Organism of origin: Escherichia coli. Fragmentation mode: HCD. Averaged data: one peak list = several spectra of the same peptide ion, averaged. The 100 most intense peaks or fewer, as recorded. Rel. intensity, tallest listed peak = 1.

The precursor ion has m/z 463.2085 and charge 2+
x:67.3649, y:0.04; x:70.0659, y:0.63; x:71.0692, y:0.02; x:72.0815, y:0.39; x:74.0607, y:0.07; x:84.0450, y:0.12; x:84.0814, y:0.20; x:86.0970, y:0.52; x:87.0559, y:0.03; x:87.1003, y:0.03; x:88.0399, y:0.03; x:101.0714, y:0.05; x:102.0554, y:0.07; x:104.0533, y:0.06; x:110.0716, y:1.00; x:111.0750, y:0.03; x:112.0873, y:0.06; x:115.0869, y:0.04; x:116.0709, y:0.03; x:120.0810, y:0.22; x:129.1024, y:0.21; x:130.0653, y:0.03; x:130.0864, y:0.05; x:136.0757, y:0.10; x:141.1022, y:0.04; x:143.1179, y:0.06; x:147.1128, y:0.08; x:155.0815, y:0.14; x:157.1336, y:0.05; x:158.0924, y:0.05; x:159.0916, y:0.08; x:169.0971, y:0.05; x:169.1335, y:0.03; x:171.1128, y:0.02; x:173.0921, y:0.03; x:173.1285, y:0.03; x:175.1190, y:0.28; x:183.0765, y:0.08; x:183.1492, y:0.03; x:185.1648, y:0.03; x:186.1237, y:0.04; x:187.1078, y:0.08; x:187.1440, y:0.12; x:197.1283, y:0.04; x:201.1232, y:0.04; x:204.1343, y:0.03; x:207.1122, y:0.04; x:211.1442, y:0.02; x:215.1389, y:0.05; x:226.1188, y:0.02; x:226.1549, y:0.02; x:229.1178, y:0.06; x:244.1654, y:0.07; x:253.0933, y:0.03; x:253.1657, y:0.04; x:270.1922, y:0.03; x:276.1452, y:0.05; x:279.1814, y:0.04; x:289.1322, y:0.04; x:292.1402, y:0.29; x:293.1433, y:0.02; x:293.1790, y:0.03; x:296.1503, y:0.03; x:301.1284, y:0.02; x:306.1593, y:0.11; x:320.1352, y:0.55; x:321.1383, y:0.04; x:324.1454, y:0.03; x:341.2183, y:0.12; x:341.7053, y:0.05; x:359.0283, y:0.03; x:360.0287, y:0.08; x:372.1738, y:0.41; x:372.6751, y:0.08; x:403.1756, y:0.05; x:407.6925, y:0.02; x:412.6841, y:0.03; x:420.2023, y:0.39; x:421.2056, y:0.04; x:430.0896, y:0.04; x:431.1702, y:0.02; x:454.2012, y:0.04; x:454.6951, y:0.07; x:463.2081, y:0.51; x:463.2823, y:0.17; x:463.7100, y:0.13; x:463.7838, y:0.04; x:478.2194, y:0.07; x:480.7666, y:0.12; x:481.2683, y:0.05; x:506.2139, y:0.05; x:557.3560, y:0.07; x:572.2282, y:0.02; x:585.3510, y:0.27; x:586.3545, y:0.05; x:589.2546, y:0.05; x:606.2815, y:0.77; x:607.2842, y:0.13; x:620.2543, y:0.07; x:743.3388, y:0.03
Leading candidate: Q(pyro)AHWNMR (99%)
PTMs: cyclisation to pyroglutamate on Q1
Calculated mass: 924.4025 Da
Bonds covered: 6 of 6
Species: Escherichia coli
Residues the ladder does not order: none
Identified fragments:
175.1190,y1
306.1593,y2
420.2023,y3
606.2815,y4
743.3388,y5
372.1738,y5++
407.6925,y6++
183.0765,b2
320.1352,b3
506.2139,b4
620.2543,b5
158.0924,y1-NH3
289.1322,y2-NH3
403.1756,y3-NH3
589.2546,y4-NH3
84.0450,a1
155.0815,a2
292.1402,a3
478.2194,a4
454.2012,p-H2O++
454.6951,p-NH3++
463.2081,p++
296.1503,int. HW-CO
301.1284,int. WN
324.1454,int. HW
87.0559,imm(N)
104.0533,imm(M)
110.0716,imm(H)
112.0873,imm(R-NH3)
159.0916,imm(W)
111.0750,imm(H) 13C
293.1433,a3 13C
321.1383,b3 13C
372.6751,y5++ 13C
421.2056,y3 13C
463.7100,p++ 13C
607.2842,y4 13C